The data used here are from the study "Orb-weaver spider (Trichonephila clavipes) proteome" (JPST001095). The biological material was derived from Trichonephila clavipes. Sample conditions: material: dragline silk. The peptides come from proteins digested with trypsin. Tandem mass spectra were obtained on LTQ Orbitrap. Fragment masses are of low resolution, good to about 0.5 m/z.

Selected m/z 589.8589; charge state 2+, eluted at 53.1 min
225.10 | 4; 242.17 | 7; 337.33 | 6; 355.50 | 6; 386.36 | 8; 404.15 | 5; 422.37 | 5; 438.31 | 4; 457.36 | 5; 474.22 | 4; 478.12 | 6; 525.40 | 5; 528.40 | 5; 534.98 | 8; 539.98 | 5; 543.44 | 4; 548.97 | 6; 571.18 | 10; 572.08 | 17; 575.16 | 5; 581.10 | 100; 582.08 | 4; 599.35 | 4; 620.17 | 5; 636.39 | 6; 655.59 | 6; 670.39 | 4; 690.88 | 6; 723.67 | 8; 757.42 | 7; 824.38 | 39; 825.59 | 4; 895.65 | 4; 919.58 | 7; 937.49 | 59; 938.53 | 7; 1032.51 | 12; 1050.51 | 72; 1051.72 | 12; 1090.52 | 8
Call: KLLTSTISSTK
Match probability: 0.90
Next best: none found
PTMs: none
Molecular formula: C51H95N13O18
Error: +9.7 ppm
Bond coverage: 7 of 10
Source protein: Aciniform spidroin 1A variant 1 (AcSp1A1, A0A8X6WHC4)
Position in protein: 236-246
Species: Trichonephila clavipes
Neutral mass: 1177.703 Da
Order taken from the database: T6-I7, S8-T10
Assignments:
422.37 → y4
636.39 → y6
723.67 → y7
824.38 → y8
937.49 → y9
1050.51 → y10
242.17 → b2
543.44 → b5
757.42 → b7
1032.51 → b10
919.58 → y9-H2O
225.10 → b2-NH3
337.33 → b3-H2O
438.31 → b4-H2O
525.40 → b5-H2O
581.10 → parent-H2O++
938.53 → y9 M+1